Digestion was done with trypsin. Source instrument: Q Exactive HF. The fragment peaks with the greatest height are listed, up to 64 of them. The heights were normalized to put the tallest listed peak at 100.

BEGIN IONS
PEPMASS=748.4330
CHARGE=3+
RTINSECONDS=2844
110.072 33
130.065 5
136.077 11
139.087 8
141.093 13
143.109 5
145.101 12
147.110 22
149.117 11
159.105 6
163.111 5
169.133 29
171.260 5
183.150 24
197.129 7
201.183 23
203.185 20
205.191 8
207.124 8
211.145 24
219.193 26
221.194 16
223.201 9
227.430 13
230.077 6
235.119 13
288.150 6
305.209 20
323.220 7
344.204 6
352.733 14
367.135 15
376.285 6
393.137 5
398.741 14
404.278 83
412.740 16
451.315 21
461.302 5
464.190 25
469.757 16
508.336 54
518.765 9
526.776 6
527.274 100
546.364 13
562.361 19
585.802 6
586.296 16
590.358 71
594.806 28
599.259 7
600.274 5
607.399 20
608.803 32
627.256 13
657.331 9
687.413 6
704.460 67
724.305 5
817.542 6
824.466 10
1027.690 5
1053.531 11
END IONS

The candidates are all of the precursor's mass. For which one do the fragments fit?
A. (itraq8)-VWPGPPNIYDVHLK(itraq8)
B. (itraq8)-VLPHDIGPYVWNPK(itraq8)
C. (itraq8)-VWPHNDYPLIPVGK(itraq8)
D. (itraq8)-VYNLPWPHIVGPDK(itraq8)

C fits best. Matched ions (b and y): 4 for A, 2 for B, 17 for C and 2 for D.

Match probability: 99%
Labelled peaks: b6++ 527.274, b1 404.278, b2 590.358, y4 704.460, y2 508.336, immonium H 110.072, b7++ 608.803, internal PV-CO 169.133, internal PHND 464.190, internal PL-CO 183.150, internal PL 211.145, y1 451.315, y3 607.399, tag ion 305.209, a2 562.361, b4++ 412.740, b5++ 469.757, internal HND 367.135, y4++ 352.733, internal PH 235.119, b6 1053.531, immonium Y 136.077, b4 824.466, b8++ 657.331, b6-NH3++ 518.765, internal PH-CO 207.124, internal PV 197.129, internal ND 230.077, b3 687.413, a1 376.285, y5 817.542, internal PHNDYP 724.305, internal NDY 393.137, y7 1027.690